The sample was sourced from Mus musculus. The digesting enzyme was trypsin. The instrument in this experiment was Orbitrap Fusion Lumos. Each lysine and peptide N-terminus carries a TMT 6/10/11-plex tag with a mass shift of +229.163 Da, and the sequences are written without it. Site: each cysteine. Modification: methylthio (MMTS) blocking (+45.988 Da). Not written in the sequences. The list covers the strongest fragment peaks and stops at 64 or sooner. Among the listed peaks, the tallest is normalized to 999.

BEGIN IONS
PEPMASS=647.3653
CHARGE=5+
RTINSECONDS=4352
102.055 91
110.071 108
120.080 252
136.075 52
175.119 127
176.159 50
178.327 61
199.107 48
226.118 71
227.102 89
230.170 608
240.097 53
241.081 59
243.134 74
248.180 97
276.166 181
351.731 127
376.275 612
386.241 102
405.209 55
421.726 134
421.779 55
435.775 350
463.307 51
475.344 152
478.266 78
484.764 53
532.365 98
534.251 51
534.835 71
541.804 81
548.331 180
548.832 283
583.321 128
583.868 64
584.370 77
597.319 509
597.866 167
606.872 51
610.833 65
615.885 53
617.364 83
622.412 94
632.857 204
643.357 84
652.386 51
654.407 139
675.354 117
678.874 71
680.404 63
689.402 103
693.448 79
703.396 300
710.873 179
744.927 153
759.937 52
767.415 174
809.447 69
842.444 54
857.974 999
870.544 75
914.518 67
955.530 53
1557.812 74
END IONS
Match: KDS[Phospho]VPQVLLPEEEKLIIEETR, probability 99%
Modified residues: phosphorylation on S3
Formula: C133[13C]12H246N30[15N]3O46P
Calculated monoisotopic mass: 3231.7976 Da
Precursor error: -2.3 ppm
Share of listed intensity explained: 55%
Backbone bonds with an ion: 13 of 20
Protein: Rho guanine nucleotide exchange factor 6 (Arhgef6, Q8K4I3)
Location: 677-697
Annotation:
102.06 immonium E
175.12 y1
199.11 int(PE-CO)
226.12 int(PQ)
227.10 int(PE)
230.17 tag ion
243.13 int(IE)
276.17 y2
351.73 b2²⁺
386.24 b3-H3PO4²⁺
405.21 y3
435.78 b4-H3PO4²⁺
484.76 b4²⁺
534.25 y4
548.33 b6-H3PO4²⁺
597.32 b6²⁺
597.87 b7-H3PO4²⁺
615.89 y8²⁺
654.41 b8-H3PO4²⁺
680.40 y9²⁺
703.40 b8²⁺
744.93 y10²⁺
759.94 b9²⁺
809.45 y11²⁺
842.44 int(PEEEK)
857.97 y12²⁺
870.54 b4-H3PO4
914.52 y13²⁺
955.53 int(PEEEKL)